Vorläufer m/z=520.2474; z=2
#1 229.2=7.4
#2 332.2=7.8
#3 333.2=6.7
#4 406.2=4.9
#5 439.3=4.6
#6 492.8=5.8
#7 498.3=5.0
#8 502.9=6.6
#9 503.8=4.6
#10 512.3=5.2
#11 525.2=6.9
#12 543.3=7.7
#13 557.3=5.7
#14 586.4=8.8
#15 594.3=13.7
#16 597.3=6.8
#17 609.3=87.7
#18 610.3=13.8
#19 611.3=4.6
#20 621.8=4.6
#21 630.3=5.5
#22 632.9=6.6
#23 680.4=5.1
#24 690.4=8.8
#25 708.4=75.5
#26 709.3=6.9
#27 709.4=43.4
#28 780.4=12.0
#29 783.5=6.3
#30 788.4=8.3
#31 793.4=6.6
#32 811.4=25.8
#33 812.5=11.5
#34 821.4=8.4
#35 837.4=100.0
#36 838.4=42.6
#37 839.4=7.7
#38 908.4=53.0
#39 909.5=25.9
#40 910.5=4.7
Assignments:
y5+	609.3
y6+ +V	708.4
y7+ +E	837.4
y8+ +A	908.4
b3+ +MAE	332.2
y6-H2O+	690.4
y5+ 13C	610.3
y6+ 13C	709.3
y7+ 13C	838.4
y8+ 13C	909.5
Assignment: MAEVTREGF
Confidence in the match: very strong
Modified residues: none
Molecular formula: C44H70N12O15S
Theoretical neutral mass: 1038.4804 Da
Intensity explained: 62%
Protein match: Glucosidase 2 subunit beta (PRKCSH, P14314)
Protein positions: 130-138
Protein's organism: Homo sapiens
Termini: one end was not made by the enzyme
Residues the ladder does not order: T5-F9

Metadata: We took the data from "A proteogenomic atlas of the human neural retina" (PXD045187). The sample under study is from Homo sapiens. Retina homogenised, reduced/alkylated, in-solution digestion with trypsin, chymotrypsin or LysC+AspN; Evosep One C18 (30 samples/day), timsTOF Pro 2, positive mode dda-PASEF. The sample: material: neural retina; clinical group: healthy (no visual impairment). Digestion: chymotrypsin. MS used: timsTOF Pro 2. Low-resolution MS/MS; allow 0.5 m/z on fragment masses.